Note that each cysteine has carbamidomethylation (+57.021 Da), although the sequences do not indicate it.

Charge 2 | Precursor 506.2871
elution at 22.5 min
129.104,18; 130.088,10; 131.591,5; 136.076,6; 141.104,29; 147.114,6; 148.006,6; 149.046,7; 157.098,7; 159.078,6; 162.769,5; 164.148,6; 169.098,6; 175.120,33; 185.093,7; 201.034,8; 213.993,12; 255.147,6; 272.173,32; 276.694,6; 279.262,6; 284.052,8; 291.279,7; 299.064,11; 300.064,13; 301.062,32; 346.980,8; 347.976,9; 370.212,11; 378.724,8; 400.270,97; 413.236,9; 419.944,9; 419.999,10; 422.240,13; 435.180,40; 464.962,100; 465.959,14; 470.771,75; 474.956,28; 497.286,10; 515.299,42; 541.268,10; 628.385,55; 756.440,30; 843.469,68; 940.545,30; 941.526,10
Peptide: APSQLDKPR
Estimated probability: 99%
Elemental formula: C43H74N14O14
Bond coverage: 8 of 8
Assigned peaks:
  141.104 a2
  157.098 internal PS-CO
  169.098 b2
  175.120 y1
  185.093 internal PS
  255.147 y2-NH3
  272.173 y2
  370.212 y6-NH3++
  378.724 y6++
  400.270 y3
  413.236 y7-H2O++
  422.240 y7++
  470.771 y8++
  497.286 precursor-H2O++
  515.299 y4
  541.268 internal PSQLD
  628.385 y5
  756.440 y6
  843.469 y7

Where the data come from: The sample was taken from Homo sapiens. Fragmentation was done with HCD.